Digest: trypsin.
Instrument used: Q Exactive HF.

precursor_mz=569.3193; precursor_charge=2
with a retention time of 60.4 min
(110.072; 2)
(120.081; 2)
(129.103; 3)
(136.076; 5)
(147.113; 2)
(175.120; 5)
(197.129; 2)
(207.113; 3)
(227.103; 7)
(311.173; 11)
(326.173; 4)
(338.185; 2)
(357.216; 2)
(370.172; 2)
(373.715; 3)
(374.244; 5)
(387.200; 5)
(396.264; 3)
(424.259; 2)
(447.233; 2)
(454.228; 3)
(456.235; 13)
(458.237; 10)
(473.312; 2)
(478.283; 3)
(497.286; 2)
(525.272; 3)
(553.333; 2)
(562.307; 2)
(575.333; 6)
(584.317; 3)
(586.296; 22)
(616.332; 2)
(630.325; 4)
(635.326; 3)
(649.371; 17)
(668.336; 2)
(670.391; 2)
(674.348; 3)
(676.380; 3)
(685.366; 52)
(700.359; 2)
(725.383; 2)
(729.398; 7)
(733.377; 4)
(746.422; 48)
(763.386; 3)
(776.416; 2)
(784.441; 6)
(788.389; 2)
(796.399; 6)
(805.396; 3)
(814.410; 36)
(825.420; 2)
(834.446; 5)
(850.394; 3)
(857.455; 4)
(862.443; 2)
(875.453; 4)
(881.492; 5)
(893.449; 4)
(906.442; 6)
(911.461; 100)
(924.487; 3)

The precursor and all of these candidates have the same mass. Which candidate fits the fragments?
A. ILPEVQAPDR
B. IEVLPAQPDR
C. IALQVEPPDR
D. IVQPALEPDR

A
The matched b and y ions number 8 for A, 3 for B, 2 for C and 3 for D.

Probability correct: 99%
Fragment matches: 911.461 = y8; 685.366 = y6; 814.410 = y7; 586.296 = y5; 456.235 = y8++; 458.237 = y4; 227.103 = internal-PE; 796.399 = y7-H2O; 175.120 = y1; 387.200 = y3; 893.449 = y8-H2O; 326.173 = internal-PEV; 525.272 = internal-PEVQA; 454.228 = internal-PEVQ; 370.172 = y3-NH3; 447.233 = y8-H2O++; 668.336 = y6-NH3